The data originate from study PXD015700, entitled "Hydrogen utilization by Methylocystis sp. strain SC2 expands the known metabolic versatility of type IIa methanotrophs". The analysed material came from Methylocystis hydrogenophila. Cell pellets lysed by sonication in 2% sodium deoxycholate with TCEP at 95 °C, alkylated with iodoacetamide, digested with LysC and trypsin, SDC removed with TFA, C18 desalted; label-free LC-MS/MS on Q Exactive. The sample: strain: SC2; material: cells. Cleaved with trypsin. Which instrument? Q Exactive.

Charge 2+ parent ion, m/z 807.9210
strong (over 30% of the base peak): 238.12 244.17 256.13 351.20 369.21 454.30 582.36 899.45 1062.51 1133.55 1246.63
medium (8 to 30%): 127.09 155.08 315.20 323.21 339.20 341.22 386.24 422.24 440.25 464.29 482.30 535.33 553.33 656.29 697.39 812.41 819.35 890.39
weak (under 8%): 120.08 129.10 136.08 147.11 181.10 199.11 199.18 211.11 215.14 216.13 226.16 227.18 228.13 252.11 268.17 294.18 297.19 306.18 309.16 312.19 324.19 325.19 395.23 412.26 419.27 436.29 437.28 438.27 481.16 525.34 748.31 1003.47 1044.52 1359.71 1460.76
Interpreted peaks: {"y1": 147.11, "y2": 244.17, "y3": 315.20, "y4": 386.24, "y6": 582.36, "y7": 697.39, "y8": 812.41, "y9": 899.45, "y10": 1062.51, "y11": 1133.55, "y12": 1246.63, "y13": 1359.71, "y14": 1460.76, "b2": 155.08, "b3": 256.13, "b4": 369.21, "b5": 482.30, "b6": 553.33, "y1-H2O": 129.10, "y2-H2O": 226.16, "y3-H2O": 297.19, "b3-H2O": 238.12, "b4-H2O": 351.20, "b5-H2O": 464.29, "b6-H2O": 535.33, "a2": 127.09, "a3": 228.13, "a4": 341.22, "a5": 454.30, "a6": 525.34, "PT-H2O internal": 181.10, "PT internal": 199.11, "LI-CO internal": 199.18, "TL internal": 215.14, "LI internal": 227.18, "PVA internal": 268.17, "PTL-H2O internal": 294.18, "PTL internal": 312.19, "PVAA internal": 339.20, "YSDD internal": 481.16, "imm. Y": 136.08}
Peptide call: GPTLIAYSDDPVAAPK
Confidence: almost certain, 99%
Mods: none; Elemental formula: C73H115N17O24; Calculated mass: 1613.8301 Da; Share of listed intensity explained: 81%